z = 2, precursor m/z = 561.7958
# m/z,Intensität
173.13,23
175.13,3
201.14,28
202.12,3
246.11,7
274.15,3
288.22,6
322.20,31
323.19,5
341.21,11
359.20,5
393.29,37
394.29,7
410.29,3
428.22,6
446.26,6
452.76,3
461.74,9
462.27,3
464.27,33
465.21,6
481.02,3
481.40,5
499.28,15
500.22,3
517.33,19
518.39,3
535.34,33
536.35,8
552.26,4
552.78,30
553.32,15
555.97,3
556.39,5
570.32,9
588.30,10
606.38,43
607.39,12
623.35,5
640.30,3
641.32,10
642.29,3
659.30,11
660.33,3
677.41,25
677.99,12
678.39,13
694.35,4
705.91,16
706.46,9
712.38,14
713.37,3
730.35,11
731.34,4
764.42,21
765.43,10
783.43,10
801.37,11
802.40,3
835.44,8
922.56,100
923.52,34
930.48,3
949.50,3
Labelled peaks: 922.56 y10; 606.38 y6; 393.29 y3; 923.52 y10 M+1; 535.34 y5; 464.27 y4; 322.20 y2; 552.78 p-H2O 2+; 201.14 b2; 677.41 y7; 173.13 a2; 764.42 y8; 517.33 b6 or y5-H2O; 499.28 b6-H2O; 712.38 b9-H2O; 607.39 y6 M+1; 659.30 b8; 341.21 b4-H2O; 730.35 b9; 801.37 b10; 641.32 b8-H2O; 588.30 b7; 765.43 y8 M+1; 783.43 b10-H2O; 461.74 y10 2+; 570.32 b7-H2O; 835.44 y9; 536.35 y5 M+1; 394.29 y3 M+1; 428.22 b5-H2O; 288.22 b3; 465.21 y4 M+1; 359.20 b4; 731.34 b9 M+1; 500.22 b6-H2O M+1; 175.13 y1; 802.40 b10 M+1; 642.29 b8-H2O M+1; 713.37 b9-H2O M+1; 930.48 b11-H2O
Candidate peptides:
  TVSASAAAAAFR: 99%
Formula: C48H79N15O16
Calculated monoisotopic mass: 1121.5829 Da
Precursor mass error: -5.2 ppm
From protein: ADP,ATP carrier protein (AB1Y20_022401, A0AB34JJH5)
Species: Prymnesium parvum
Order not shown by the fragments: T1-V2

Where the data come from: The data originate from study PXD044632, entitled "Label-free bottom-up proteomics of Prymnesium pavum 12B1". Species: Prymnesium parvum. Recorded for this sample: strain: 12B1; material: lyophilized cell pellet; extract: tryptic peptides (urea/SDS lysate). The proteins were cleaved with trypsin. Acquisition: CID on Orbitrap Fusion. Fragment tolerance: 0.5 m/z.